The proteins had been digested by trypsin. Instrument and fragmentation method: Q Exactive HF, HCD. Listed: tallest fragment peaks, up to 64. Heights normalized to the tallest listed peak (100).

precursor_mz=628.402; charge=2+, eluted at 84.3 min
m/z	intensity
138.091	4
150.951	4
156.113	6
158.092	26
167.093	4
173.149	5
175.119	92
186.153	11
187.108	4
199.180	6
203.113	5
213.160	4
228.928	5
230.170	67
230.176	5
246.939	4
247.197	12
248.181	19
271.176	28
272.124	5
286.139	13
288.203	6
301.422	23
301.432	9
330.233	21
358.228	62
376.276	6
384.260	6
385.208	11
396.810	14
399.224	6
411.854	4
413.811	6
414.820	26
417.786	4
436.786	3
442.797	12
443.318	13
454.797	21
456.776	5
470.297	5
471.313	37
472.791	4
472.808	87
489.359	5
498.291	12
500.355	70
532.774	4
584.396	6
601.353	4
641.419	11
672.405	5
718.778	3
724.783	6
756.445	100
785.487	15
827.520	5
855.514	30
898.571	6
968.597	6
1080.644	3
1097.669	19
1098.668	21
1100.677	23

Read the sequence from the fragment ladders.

Precursor record: m/z 628.402 | charge 2+ | neutral mass 1254.789 Da.

The y series is read from the C-terminus and starts from water plus a proton (19.018):
y1 175.119: +156.101 = R
y2 288.203: +113.084 = L/I
y4 500.355: +212.152 = possibly L/I + V (order not shown)
y6 672.405: +172.050 = possibly D + G (order not shown)
y7 785.487: +113.082 = L/I
y8 898.571: +113.084 = L/I
From the final y ion to the whole peptide (MH+): 357.23 = Q with the terminal +229.16

b ladder from the N-terminus, baseline proton = 1.007:
b1 358.228: +357.221 = Q with the terminal +229.16
b2 471.313: +113.085 = L/I
b3 584.396: +113.083 = L/I
b4 641.419: +57.023 = G
b5 756.445: +115.026 = D
b6 855.514: +99.069 = V
b7 968.597: +113.083 = L/I
Remainder from the last b ion to MH+ minus water: 269.19 = possibly L/I + R (order not shown)

Match: (+229.16)-QILGDVLLR, calculated mass 1254.786 Da. The masses do not tell L from I, so that choice is not read from the ladders.

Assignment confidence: confident
Labelled peaks: [(158.092, "y1-NH3+"), (175.119, "y1+"), (213.160, "internal VL"), (230.170, "intact tag"), (271.176, "y2-NH3+"), (272.124, "internal GDV"), (286.139, "internal LGD"), (288.203, "y2+"), (330.233, "a1+"), (358.228, "b1+"), (384.260, "y3-NH3+"), (385.208, "internal LGDV"), (399.224, "internal ILGD"), (443.318, "a2+"), (471.313, "b2+"), (500.355, "y4+"), (584.396, "b3+"), (641.419, "b4+"), (672.405, "y6+"), (756.445, "b5+"), (785.487, "y7+"), (827.520, "a6+"), (855.514, "b6+"), (898.571, "y8+"), (968.597, "b7+")]